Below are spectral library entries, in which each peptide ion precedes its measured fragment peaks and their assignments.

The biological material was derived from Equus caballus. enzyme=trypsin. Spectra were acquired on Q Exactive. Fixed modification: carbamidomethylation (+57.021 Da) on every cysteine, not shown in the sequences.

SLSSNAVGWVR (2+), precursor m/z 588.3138
(101.072 m/z, 5)
(102.056 m/z, 7)
(105.067 m/z, 10)
(110.072 m/z, 30)
(112.088 m/z, 2) "Imm-R-NH3"
(116.071 m/z, 2)
(120.081 m/z, 18)
(128.107 m/z, 4)
(129.066 m/z, 4)
(129.103 m/z, 19)
(130.087 m/z, 9)
(133.044 m/z, 7)
(136.076 m/z, 34)
(141.066 m/z, 2)
(141.103 m/z, 2)
(143.118 m/z, 6) "internal AV-CO"
(147.077 m/z, 3)
(147.113 m/z, 10)
(158.093 m/z, 5) "y1-NH3"
(159.077 m/z, 4)
(159.092 m/z, 11) "Imm-W"
(171.113 m/z, 4) "internal AV"
(173.129 m/z, 100) "a2"
(175.119 m/z, 25) "y1"
(181.061 m/z, 4)
(187.072 m/z, 5)
(201.124 m/z, 29) "b2"
(212.104 m/z, 7)
(213.088 m/z, 4)
(215.140 m/z, 4)
(216.098 m/z, 5)
(237.124 m/z, 9)
(240.134 m/z, 4)
(244.109 m/z, 5) "internal GW"
(244.167 m/z, 8)
(257.162 m/z, 8) "y2-NH3"
(270.146 m/z, 6) "b3-H2O"
(274.188 m/z, 7) "y2"
(288.156 m/z, 4) "b3"
(289.115 m/z, 5) "internal SSN"
(360.152 m/z, 8) "internal SSNA"
(460.267 m/z, 4) "y3"
(517.290 m/z, 24) "y4"
(590.315 m/z, 7)
(616.359 m/z, 16) "y5"
(687.397 m/z, 12) "y6"
(763.412 m/z, 3)
(801.436 m/z, 8) "y7"
(878.437 m/z, 5)
(888.472 m/z, 12) "y8"
(975.502 m/z, 35) "y9"
How sure: 99%